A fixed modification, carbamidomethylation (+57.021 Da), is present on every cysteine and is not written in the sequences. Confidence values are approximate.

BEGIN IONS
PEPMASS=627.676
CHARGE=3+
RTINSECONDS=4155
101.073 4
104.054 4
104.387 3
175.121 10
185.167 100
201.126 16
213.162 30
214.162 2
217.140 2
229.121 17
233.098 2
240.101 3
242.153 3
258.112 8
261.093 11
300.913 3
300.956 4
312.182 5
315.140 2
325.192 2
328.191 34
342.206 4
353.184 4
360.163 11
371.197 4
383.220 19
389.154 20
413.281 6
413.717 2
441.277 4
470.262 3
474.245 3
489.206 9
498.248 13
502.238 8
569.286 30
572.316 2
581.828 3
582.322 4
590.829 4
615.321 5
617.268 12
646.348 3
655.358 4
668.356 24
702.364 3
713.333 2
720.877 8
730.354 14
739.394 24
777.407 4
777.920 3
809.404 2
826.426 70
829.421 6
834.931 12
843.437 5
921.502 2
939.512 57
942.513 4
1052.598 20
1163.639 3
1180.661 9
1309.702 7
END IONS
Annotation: 175.121 (y1+); 312.182 (y2+); 383.220 (y3+); 498.248 (y4+); 569.286 (y5+); 668.356 (y6+); 739.394 (y7+); 826.426 (y8+); 413.717 (y8++); 939.512 (y9+); 470.262 (y9++); 1052.598 (y10+); 1180.661 (y11+); 590.829 (y11++); 1309.702 (y12+); 655.358 (y12++); 720.877 (y13++); 834.931 (y15++); 213.162 (b2+); 328.191 (b3+); 441.277 (b4+); 572.316 (b5+); 829.421 (b7+); 942.513 (b8+); 809.404 (y8-NH3+); 921.502 (y9-H2O+); 1163.639 (y11-NH3+); 581.828 (y11-H2O++); 582.322 (y11-NH3++); 646.348 (y12-H2O++); 185.167 (a2+); 413.281 (a4+); 201.126 (int. LS); 229.121 (int. ID); 233.098 (int. ME-CO); 240.101 (int. EQ-H2O); 242.153 (int. QI); 258.112 (int. EQ); 261.093 (int. ME); 342.206 (int. IDI); 353.184 (int. EQI-H2O); 360.163 (int. DIM); 371.197 (int. EQI); 389.154 (int. MEQ); 489.206 (int. DIME); 502.238 (int. IMEQ); 101.073 (Q immonium); 104.054 (M immonium)
Matches:
* VIDIMEQILSAVADAHR (0.99)
Mods: none
Calculated mass: 1879.9826 Da
Intensity explained: 91%
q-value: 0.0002
Species: Carnobacterium maltaromaticum
Precursor neutral mass: 1880.006 Da
Order not fixed by the main ion series: V1-I2

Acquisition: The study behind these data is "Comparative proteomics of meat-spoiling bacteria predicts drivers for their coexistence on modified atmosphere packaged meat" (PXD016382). Sample details: material: bacterial cells; medium: meat simulation medium; time: exponential growth phase. Protease for the digest: trypsin. Which instrument and fragmentation? Q Exactive HF-X and HCD.